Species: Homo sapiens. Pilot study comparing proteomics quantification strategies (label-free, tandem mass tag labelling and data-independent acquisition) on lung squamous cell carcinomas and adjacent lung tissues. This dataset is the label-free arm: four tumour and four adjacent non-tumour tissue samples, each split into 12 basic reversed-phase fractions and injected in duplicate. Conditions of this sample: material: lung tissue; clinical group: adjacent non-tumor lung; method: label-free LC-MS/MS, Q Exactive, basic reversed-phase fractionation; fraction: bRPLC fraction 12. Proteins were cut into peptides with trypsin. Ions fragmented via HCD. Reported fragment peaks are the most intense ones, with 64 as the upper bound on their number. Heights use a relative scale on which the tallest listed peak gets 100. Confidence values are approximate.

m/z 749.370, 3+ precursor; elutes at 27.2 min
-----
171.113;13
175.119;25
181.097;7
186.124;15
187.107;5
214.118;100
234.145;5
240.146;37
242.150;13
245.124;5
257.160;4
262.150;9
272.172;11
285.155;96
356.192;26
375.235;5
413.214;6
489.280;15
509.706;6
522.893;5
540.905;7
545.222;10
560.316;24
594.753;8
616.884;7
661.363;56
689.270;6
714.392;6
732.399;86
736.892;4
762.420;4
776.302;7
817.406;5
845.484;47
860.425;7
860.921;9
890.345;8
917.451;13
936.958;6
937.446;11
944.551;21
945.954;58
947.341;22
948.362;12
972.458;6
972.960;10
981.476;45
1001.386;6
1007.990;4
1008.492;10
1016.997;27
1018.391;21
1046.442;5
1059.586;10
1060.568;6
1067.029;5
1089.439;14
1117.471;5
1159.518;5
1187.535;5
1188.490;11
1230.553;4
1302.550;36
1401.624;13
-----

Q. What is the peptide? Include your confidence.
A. [Carbamyl]-AVAAGNSC[Carbamidomethyl]RQEDVIATANLSR (confidence 99%)

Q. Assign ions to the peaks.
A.
175.119 y1 +R
262.150 y2 +S
375.235 y3 +L
489.280 y4 +N
560.316 y5 +A
661.363 y6 +T
732.399 y7 +A
845.484 y8 +I
944.551 y9 +V
1059.586 y10 +D
736.892 y13++ +RQE
860.425 y15++ +SC[Carbamidomethyl]
917.451 y16++ +N
945.954 y17++ +G
981.476 y18++ +A
1016.997 y19++ +A
214.118 b2 +[Carbamyl]-AV
285.155 b3 +A
356.192 b4 +A
413.214 b5 +G
1302.550 b12
1401.624 b13 +V
245.124 y2-NH3
714.392 y7-H2O
936.958 y17-H2O++
937.446 y17-NH3++
972.960 y18-NH3++
1007.990 y19-H2O++
1008.492 y19-NH3++
186.124 a2
257.160 a3
171.113 internal VA
242.150 internal VAA
860.921 y15++ 13C

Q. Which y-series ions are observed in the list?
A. y1, y2, y3, y4, y5, y6, y7, y8, y9, y10, y13, y15, y16, y17, y18 and y19.